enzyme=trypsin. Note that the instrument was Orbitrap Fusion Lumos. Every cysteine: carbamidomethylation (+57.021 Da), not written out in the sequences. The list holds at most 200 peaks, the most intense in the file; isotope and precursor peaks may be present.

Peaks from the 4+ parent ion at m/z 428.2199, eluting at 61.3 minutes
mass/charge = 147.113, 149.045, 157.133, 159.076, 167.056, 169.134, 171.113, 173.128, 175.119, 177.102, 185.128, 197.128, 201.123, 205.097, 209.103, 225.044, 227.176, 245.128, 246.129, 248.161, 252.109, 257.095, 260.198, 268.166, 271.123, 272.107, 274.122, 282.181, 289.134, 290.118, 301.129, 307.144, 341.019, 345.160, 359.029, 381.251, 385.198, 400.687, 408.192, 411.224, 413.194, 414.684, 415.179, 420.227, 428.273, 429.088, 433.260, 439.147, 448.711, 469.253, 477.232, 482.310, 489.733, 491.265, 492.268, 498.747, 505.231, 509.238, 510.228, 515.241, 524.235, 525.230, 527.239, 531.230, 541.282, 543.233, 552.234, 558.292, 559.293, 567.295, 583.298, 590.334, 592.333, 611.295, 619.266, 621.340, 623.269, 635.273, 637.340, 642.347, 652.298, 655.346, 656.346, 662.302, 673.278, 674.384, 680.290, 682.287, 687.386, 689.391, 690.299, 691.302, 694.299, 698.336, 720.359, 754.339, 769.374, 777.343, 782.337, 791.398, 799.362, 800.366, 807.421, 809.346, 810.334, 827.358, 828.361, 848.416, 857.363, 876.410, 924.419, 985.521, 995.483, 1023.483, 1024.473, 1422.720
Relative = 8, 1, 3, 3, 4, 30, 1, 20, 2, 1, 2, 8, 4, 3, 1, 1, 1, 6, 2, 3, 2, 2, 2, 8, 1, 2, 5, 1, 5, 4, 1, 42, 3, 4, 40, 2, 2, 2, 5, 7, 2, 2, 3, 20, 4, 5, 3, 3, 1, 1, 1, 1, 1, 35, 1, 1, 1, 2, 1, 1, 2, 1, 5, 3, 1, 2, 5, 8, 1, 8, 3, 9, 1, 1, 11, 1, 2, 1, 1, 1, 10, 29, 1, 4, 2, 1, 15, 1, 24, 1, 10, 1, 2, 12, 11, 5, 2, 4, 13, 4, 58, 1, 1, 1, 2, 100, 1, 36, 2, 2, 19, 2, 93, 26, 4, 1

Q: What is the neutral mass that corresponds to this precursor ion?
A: By the relation M = (m/z − 1.00728) × 4, M is 1708.850 Da.

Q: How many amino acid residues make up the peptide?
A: Length: 15 residues.

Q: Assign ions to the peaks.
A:
147.113	y1 +K
307.144	y2 +C
420.227	y3 +L
491.265	y4 +A
590.334	y5 +V
687.386	y6 +P
205.097	b2 +FG
413.194	b4 +AH
527.239	b5 +N
690.299	b6 +Y
827.358	b7 +H
924.419	b8 +P
1023.483	b9 +V
289.134	y2-H2O
290.118	y2-NH3
673.278	b6-NH3
809.346	b7-H2O
810.334	b7-NH3
177.102	a2
385.198	a4
662.302	a6
799.362	a7
995.483	a9
268.166	int PVA
345.160	int ALC
381.251	int PVAL
541.282	int PVALC
552.234	int HNYH
492.268	y4 isotope
691.302	b6 isotope
800.366	a7 isotope
828.361	b7 isotope

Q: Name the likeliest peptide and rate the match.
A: {"FGAHNYHPVPVALCK": 0.99}

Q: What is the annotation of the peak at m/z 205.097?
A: m/z 205.097 is identified as b2, representing the first 2 residues (FG), charge 1+.

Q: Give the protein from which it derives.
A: Ornithine aminotransferase (g.37110, A0A1B6GNX8, Cuerna arida), residues 68 to 82; it is shared, with other genes numbering 1.

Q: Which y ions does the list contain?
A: y1, y2, y3, y4, y5 and y6.

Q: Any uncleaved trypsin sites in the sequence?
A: Zero missed sites.